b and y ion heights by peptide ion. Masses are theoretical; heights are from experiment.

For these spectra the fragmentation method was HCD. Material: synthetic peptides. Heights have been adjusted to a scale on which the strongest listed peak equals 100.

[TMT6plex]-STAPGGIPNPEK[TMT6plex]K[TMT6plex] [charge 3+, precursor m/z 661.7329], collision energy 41
317.202 23 b1
367.270 10 y2 2+
376.276 22 y1
418.250 43 b2
431.792 1 y3 2+
480.318 52 y4 2+
489.287 79 b3
537.340 9 y5 2+
585.866 61 y6 2+
642.408 2 y7 2+
643.361 15 b5
700.383 100 b6
733.534 15 y2
747.956 9 y10 2+
783.474 2 y11 2+
813.467 42 b7
862.576 4 y3
959.629 39 y4
1024.562 6 b9
1073.672 7 y5
1170.725 26 y6
1397.852 1 y9
1494.904 2 y10

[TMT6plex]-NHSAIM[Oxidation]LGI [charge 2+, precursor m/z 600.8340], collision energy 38
132.102 4 y1
189.123 7 y2
302.207 4 y3
320.174 100 b4 2+
344.213 7 b1
376.716 79 b5 2+
449.243 2 y4
450.234 87 b6 2+
481.272 13 b2
506.776 3 b7 2+
535.287 2 b8 2+
568.304 15 b3
639.341 40 b4
752.425 20 b5
899.461 5 b6

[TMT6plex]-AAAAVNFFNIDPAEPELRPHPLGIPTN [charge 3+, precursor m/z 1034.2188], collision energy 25
331.161 40 y3
720.902 20 y13 2+
869.468 100 y16 2+
1195.626 40 b20 2+
1363.721 60 b11
1385.748 40 b24 2+
1440.796 20 y13

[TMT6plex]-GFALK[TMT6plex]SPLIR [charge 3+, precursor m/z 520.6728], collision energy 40
175.119 100 y1
287.192 13 b1
288.203 7 y2
434.260 19 b2
471.819 4 y6 2+
488.323 55 b5 2+
498.340 15 y4
505.297 36 b3
528.361 5 y7 2+
531.839 78 b6 2+
563.879 9 y8 2+
580.366 5 b7 2+
585.372 14 y5
618.381 17 b4
636.908 56 b8 2+
637.413 46 y9 2+
693.450 26 b9 2+
942.630 6 y6
975.639 2 b5
1055.714 2 y7
1126.751 4 y8

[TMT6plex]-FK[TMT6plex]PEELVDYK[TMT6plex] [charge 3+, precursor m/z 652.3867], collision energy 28
367.752 27 b2 2+
376.276 10 y1
377.239 5 b1
480.800 30 b4 2+
539.339 55 y2
545.321 48 b5 2+
601.863 47 b6 2+
651.397 49 b7 2+
654.366 44 y3
708.911 100 b8 2+
753.434 18 y4
789.961 16 y9 2+
790.442 8 b9 2+
866.518 16 y5
995.561 9 y6
1221.656 11 y8

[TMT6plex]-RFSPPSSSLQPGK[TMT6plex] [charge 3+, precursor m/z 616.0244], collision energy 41
193.639 2 b1 2+
265.679 11 y3 2+
310.690 2 b3 2+
359.216 4 b4 2+
376.276 24 y1
386.271 6 b1
407.742 9 b5 2+
433.297 47 y2
451.258 10 b6 2+
494.774 16 b7 2+
530.350 100 y3
533.340 2 b2
538.290 25 b8 2+
594.832 4 b9 2+
620.372 6 b3
658.409 4 y4
658.862 4 b10 2+
901.509 3 b6
988.541 4 b7
1075.573 12 b8
1188.657 4 b9
1316.716 1 b10

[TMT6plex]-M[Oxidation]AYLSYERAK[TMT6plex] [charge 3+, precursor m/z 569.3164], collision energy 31
302.211 2 y3 2+
376.276 1 y1
447.313 2 y2
548.322 100 y7 2+
665.372 2 y9 2+

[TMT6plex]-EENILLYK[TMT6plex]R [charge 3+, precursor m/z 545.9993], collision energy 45
175.119 46 y1
266.692 1 y2 2+
348.224 2 y3 2+
359.213 17 b1
404.766 2 y4 2+
488.255 35 b2
532.377 3 y2
574.871 3 y7 2+
602.298 100 b3
639.393 4 y8 2+
695.440 6 y3
715.382 41 b4
808.524 11 y4
828.466 23 b5
921.608 10 y5
941.551 8 b6
1034.692 2 y6
1104.614 3 b7
1148.735 2 y7
1277.778 1 y8

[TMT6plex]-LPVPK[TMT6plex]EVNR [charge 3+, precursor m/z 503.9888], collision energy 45
175.119 49 y1
289.162 7 y2
343.254 100 b1
388.230 20 y3
440.307 11 b2
486.295 36 y6 2+
497.347 8 b5 2+
517.273 7 y4
535.830 5 y7 2+
539.375 22 b3
561.868 9 b6 2+
584.356 50 y8 2+
668.424 2 b8 2+
874.531 2 y5
971.584 26 y6
1070.652 3 y7
1167.705 9 y8

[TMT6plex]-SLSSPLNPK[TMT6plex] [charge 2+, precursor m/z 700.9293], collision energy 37
317.202 30 b1
376.276 13 y1
430.286 20 b2
473.328 100 y2
517.318 25 b3
587.371 19 y3
604.350 32 b4
700.456 3 y4
797.508 21 y5
814.487 13 b6
884.540 6 y6
928.530 22 b7
971.572 7 y7
1084.656 3 y8